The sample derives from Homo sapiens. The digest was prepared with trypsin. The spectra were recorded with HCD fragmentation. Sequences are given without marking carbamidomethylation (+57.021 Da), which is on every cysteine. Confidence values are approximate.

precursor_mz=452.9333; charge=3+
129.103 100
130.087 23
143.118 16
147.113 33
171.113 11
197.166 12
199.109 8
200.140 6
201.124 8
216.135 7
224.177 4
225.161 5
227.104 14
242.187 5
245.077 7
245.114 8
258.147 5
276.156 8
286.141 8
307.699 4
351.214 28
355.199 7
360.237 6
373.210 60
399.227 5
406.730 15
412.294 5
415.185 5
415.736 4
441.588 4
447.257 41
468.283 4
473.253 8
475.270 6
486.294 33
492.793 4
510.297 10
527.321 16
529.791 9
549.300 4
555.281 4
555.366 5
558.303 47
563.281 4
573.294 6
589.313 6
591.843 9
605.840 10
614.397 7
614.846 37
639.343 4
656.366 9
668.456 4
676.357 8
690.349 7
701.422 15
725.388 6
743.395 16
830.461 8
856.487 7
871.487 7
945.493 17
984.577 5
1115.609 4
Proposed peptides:
#1 KLGLDESKLPEK (confidence 99%)
Chemical formula: C60H105N15O20
Mass error: +8.9 ppm
Cleavages seen: 11 of 11
Stretches of unproven order: none
What each peak is:
y_1-H2O 129.103
y_1-NH3 130.087
internal LG-CO 143.118
y_1 147.113
internal LG 171.113
internal PE-CO 199.109
internal SK 216.135
b_2-H2O 224.177
b_2-NH3 225.161
internal PE 227.104
b_2 242.187
internal DE 245.077
y_2-H2O 258.147
y_2 276.156
internal GLD 286.141
y_5²⁺ 307.699
y_6²⁺ 351.214
y_3-H2O 355.199
y_3 373.210
internal LGLD 399.227
y_7-H2O²⁺ 406.730
b_4 412.294
internal GLDE 415.185
y_7²⁺ 415.736
p-NH3³⁺ 447.257
y_4-H2O 468.283
y_8²⁺ 473.253
y_4 486.294
b_9²⁺ 492.793
b_5-NH3 510.297
b_5 527.321
y_9²⁺ 529.791
y_10-H2O²⁺ 549.300
y_10²⁺ 558.303
b_11²⁺ 605.840
y_11²⁺ 614.846
b_6-NH3 639.343
b_6 656.366
y_6 701.422
b_7-H2O 725.388
b_7 743.395
y_7 830.461
b_8 871.487
y_8 945.493
b_9 984.577
y_10 1115.609